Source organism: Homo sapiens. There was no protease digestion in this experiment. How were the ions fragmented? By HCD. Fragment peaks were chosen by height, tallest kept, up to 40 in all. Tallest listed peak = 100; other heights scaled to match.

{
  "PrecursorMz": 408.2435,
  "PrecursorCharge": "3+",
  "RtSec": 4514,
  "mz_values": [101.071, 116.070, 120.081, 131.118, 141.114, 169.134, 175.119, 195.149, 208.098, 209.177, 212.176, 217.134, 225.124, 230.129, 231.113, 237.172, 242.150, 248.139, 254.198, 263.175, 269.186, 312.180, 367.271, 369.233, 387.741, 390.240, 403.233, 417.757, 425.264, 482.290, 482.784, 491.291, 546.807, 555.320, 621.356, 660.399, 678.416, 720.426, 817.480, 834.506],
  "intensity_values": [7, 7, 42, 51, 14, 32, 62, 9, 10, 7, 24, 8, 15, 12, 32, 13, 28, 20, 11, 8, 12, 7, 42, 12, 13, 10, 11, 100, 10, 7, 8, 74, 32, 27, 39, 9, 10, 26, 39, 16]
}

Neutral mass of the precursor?
Neutral mass: 1221.709 Da; formula: (m/z − 1.00728) × 3.

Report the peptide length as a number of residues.
It has 10 residues.

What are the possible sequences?
LQFPVGRIHR
Match probability: 99%

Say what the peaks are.
ion	m/z
Imm-Q	101.071
Imm-F	120.081
y1	175.119
b2-NH3	225.124
b2	242.150
y2	312.180
y6^2	369.233
y7^2	417.757
y3	425.264
y8^2	491.291
y9-NH3^2	546.807
y9^2	555.320
y5-NH3	621.356
y6-NH3	720.426
y7-NH3	817.480
y7	834.506